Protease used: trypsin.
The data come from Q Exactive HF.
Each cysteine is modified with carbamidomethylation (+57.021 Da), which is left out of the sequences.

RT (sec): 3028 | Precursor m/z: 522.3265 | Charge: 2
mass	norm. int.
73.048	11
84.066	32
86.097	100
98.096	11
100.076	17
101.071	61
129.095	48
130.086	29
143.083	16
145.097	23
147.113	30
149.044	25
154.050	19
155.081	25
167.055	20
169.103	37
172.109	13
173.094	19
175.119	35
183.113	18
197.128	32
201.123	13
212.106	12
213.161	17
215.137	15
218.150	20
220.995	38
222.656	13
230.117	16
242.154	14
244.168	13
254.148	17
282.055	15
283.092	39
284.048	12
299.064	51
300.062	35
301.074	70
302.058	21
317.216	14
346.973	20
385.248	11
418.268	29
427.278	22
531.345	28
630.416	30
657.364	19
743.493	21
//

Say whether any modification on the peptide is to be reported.
No modification to report.

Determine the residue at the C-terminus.
K, that is, lysine.

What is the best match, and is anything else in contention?
ATQIVLTVAK, 99%

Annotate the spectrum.
- 86.097: imm. L/I
- 101.071: imm. Q
- 130.086: y1-NH3
- 145.097: a2
- 147.113: y1
- 155.081: b2-H2O
- 173.094: b2
- 201.123: y2-NH3
- 218.150: y2
- 317.216: y3
- 418.268: y4
- 427.278: y8-H2O(2+)
- 531.345: y5
- 630.416: y6
- 743.493: y7